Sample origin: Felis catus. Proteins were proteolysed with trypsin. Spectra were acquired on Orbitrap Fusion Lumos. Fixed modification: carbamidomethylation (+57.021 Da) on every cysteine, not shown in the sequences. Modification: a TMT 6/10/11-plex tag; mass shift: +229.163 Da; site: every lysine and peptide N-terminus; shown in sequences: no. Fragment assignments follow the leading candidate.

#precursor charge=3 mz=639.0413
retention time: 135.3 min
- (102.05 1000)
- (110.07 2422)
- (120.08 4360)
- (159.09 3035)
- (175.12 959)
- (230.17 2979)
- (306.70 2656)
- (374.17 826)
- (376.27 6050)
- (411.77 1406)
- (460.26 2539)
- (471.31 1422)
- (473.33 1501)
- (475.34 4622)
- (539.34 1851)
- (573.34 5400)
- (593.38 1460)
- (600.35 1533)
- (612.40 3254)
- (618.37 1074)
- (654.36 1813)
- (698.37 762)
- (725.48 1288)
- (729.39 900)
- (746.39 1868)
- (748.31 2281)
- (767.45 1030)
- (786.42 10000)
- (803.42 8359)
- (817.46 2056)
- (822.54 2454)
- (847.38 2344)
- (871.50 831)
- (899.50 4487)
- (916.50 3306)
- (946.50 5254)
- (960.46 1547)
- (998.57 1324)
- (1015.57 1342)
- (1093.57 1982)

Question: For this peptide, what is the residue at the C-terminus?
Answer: Lysine, written K.

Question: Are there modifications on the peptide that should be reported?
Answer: Modifications to report: none.

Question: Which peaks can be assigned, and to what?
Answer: 376.27 [y1]; 475.34 [y2]; 612.40 [y3]; 306.70 [y3^2]; 725.48 [y4]; 822.54 [y5]; 411.77 [y5^2]; 460.26 [b2]; 573.34 [b3]; 817.46 [b5]; 946.50 [b6]; 1093.57 [b7]; 374.17 [internal-PFE]; 102.05 [imm. E]; 110.07 [imm. H]; 120.08 [imm. F]; 230.17 [tag ion]

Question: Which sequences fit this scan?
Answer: TEIPFEFPLHVK
Reliability: almost certain, 99%
Probable co-eluting peptide: CDENVLWLDYK [z=3] - 539.34 [y2]; 654.36 [y3]; 748.31 [b4]; 767.45 [y4]; 847.38 [b5]; 960.46 [b6]